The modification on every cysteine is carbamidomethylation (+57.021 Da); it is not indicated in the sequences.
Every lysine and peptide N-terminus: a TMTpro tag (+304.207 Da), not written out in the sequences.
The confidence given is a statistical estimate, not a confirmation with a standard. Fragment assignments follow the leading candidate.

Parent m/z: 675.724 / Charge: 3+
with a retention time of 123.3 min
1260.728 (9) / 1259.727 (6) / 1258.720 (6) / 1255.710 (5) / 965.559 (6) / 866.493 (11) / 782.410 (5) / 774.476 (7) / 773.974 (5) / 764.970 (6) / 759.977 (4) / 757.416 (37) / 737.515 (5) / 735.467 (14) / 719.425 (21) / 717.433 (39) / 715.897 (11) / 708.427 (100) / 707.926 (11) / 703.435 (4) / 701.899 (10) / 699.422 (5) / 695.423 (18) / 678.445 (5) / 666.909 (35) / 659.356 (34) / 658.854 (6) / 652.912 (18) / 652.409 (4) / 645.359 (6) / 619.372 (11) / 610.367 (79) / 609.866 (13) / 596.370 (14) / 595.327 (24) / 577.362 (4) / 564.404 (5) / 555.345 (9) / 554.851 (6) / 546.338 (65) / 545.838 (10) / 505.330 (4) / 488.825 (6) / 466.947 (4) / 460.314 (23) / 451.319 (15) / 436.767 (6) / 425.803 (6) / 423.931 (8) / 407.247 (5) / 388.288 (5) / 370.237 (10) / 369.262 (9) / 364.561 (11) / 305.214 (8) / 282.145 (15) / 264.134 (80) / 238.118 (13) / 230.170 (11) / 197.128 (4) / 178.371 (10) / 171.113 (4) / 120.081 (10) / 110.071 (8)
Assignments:
- y1 +K, 451.319
- y2 +I, 564.404
- y3 +N, 678.445
- y4 +G, 735.467
- y5(2+) +H, 436.767
- b2 +SI, 505.330
- b4 +VD, 719.425
- b5 +F, 866.493
- b6 +V, 965.559
- y9-NH3(2+), 645.359
- immonium H, 110.071
- immonium F, 120.081
- intact tag, 305.214
Sequences that fit:
  SIVDFVTSHGNIK [high]
Calculated monoisotopic mass: 2024.1552 Da
Share of listed intensity explained: 12%
Bond coverage: 9 of 12
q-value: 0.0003
Measured neutral mass: 2024.150 Da

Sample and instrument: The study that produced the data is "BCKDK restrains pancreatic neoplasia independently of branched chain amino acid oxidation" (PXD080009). Organism(s): Mus musculus. Pancreas ground under liquid nitrogen, lysed with SDC, S-trap tryptic digestion, TMTpro 16-plex labelling, Fe-NTA phosphopeptide enrichment, nanoLC Orbitrap Fusion Lumos with FAIMS, DDA hrMS2. Recorded for this sample: material: pancreas tissue; extract: phosphopeptide enrichment (Fe-NTA). Enzymatic digestion was performed using trypsin. Instrument and fragmentation method: Orbitrap Fusion Lumos, HCD.